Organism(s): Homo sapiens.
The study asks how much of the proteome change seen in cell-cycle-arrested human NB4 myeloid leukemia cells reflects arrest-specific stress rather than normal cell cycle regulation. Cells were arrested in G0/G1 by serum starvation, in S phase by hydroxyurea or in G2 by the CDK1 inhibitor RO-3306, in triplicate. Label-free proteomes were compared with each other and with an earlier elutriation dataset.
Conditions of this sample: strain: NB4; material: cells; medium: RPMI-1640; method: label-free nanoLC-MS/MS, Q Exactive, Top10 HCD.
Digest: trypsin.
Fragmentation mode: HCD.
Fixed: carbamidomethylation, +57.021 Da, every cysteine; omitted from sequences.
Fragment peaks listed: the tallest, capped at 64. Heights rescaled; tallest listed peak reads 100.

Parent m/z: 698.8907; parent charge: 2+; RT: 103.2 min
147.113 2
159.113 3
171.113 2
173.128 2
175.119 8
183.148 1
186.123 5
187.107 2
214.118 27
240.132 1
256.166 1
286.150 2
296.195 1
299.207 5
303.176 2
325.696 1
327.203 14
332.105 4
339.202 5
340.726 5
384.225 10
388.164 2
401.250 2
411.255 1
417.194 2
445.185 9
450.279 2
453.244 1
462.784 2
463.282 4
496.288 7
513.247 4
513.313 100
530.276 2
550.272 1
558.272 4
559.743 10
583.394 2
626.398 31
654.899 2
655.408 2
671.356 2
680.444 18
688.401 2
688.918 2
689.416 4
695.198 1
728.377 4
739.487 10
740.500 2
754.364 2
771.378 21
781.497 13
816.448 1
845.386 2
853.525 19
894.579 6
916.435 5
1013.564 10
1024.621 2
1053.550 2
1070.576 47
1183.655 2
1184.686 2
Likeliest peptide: [+43.0058]-GLLGCNIIPLQR, confident, 99%
Modifications: carbamylation on the N-terminus
Elemental formula: C60H105N19O17S
Monoisotopic mass: 1395.7657 Da
Mass error: +0.9 ppm
From protein: 26S proteasome non-ATPase regulatory subunit 9 (PSMD9, O00233)
Residues: 212-223
Stretches of unproven order: G1-L2, P9-L10
Explained peaks:
- int LG, 171.113
- y1, 175.119
- a2, 186.123
- b2, 214.118
- y2-NH3, 286.150
- a3, 299.207
- y2, 303.176
- b3, 327.203
- int GCN, 332.105
- int PLQ, 339.202
- b4, 384.225
- int CNI, 388.164
- int LGCN, 445.185
- y4-NH3, 496.288
- y4, 513.313
- y5, 626.398
- y6, 739.487
- b7-NH3, 754.364
- b7, 771.378
- y7, 853.525
- y8, 1013.564
- y9-NH3, 1053.550
- y9, 1070.576
- y10, 1183.655